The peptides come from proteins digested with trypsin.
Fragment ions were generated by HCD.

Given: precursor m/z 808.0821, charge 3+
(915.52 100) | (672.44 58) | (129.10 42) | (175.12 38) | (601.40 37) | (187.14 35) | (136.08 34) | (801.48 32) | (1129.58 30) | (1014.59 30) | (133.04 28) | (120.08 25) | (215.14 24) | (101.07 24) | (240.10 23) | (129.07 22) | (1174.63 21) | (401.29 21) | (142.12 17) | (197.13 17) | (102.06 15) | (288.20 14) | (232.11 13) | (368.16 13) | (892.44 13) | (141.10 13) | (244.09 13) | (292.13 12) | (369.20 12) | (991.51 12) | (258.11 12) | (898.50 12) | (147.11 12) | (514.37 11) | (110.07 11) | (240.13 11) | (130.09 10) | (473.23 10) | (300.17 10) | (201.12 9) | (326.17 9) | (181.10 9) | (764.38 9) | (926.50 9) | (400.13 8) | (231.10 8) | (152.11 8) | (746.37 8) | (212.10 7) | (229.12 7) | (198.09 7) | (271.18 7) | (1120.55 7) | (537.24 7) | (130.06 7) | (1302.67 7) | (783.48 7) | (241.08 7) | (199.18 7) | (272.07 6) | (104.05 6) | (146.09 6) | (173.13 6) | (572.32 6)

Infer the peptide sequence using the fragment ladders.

Charge 3+ and m/z 808.0821 put the neutral mass of the precursor at 2421.224 Da.

y ions: C-terminus first, starting mass water plus a proton (19.018):
y1 175.12: +156.10 = R
y2 288.20: +113.08 = L/I
y3 401.29: +113.09 = L/I
y4 514.37: +113.08 = L/I
y5 601.40: +87.03 = S
y6 672.44: +71.04 = A
y7 801.48: +129.04 = E
y8 915.52: +114.04 = N
y9 1014.59: +99.07 = V
y10 1174.63: +160.04 = C(+57.02)
y11 1302.67: +128.04 = Q
Remaining mass between the last y ion and MH+: 1119.56 = a stretch that the mass alone does not identify

Here is the b series, read from the N-terminus and starting from a proton (1.007):
b2 215.14: +214.13 = possibly L/I + T
b 764.38: +549.24 = a stretch that the mass alone does not identify
b 892.44: +128.06 = Q
b 991.51: +99.07 = V
b 1120.55: +129.04 = E

Result: <214.13><549.24>QVEQC(cam)VNEASLLLR, incomplete where a mass is shown. Any L could be I.

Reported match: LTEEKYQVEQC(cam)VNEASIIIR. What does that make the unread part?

214.13 = LT (calculated 214.132)
549.24 = EEKY (calculated 549.243)
Whole peptide: calculated 2421.221 Da, measured 2421.224.

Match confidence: 99%
Fragment matches:
- immonium Q, 101.07
- immonium E, 102.06
- immonium C(cam), 133.04
- immonium Y, 136.08
- internal-SI-28, 173.13
- y1, 175.12
- a2, 187.14
- b2-18, 197.13
- internal-SI, 201.12
- b2, 215.14
- internal-VE, 229.12
- internal-TE, 231.10
- internal-EQ-18, 240.10
- internal-NE, 244.09
- internal-EQ, 258.11
- y2-17, 271.18
- y2, 288.20
- internal-YQ, 292.13
- b3-18, 326.17
- y3, 401.29
- y4, 514.37
- y5, 601.40
- y6, 672.44
- b6-18, 746.37
- b6, 764.38
- y7-18, 783.48
- y7, 801.48
- b7, 892.44
- y8-17, 898.50
- y8, 915.52
- b8, 991.51
- y9, 1014.59
- b9, 1120.55
- y10, 1174.63
- y11, 1302.67